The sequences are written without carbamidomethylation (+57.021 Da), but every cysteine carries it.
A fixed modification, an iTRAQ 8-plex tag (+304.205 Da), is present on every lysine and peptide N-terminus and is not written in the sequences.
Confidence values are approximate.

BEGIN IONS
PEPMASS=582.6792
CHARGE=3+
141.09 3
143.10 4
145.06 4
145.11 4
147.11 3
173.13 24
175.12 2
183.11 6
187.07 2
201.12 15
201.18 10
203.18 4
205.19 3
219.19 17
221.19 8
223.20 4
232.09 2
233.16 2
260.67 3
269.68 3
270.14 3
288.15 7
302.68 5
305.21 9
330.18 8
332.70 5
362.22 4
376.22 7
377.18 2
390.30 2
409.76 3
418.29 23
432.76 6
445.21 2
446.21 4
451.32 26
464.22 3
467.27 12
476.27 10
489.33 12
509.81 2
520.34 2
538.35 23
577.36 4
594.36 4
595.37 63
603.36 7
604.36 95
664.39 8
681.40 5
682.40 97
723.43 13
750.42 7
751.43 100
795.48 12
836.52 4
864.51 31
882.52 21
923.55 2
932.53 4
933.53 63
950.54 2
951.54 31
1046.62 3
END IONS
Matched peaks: 145.06: internal-SG; 173.13: internal-IS-CO; 183.11: internal-IS-H2O; 187.07: internal-AD; 201.12: internal-IS; 232.09: internal-SGS; 260.67: y2-H2O++; 269.68: y2++; 270.14: internal-SIS-H2O; 288.15: internal-SIS; 305.21: cleaved tag; 332.70: y4-H2O++; 390.30: a1+; 418.29: b1+; 432.76: y6-H2O++; 451.32: y1+; 489.33: b2+; 520.34: y2-H2O+; 538.35: y2+; 577.36: y3-H2O+; 595.37: y3+; 604.36: b3+; 664.39: y4-H2O+; 682.40: y4+; 723.43: a4+; 751.43: b4+; 795.48: y5+; 836.52: a5+; 864.51: b5+; 882.52: y6+; 933.53: b6-H2O+; 951.54: b6+; 1046.62: b7-H2O+
Top candidate: LADFISISGSK
Estimated confidence: firm, 99%
Mods: only the fixed ones | Formula: C65[13C]14H132N18[15N]2O23 | Error: -1.5 ppm | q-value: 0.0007 | Protein match: Uncharacterized protein (PHATRDRAFT_19901, B7FXQ3) | Protein positions: 575-585 | Organism: Phaeodactylum tricornutum | Order not shown by the fragments: none

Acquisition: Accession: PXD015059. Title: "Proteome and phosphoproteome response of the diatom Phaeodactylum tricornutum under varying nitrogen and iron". Sample origin: Phaeodactylum tricornutum. The sample: material: cells. Proteolysis: trypsin. Spectra from LTQ Orbitrap Velos.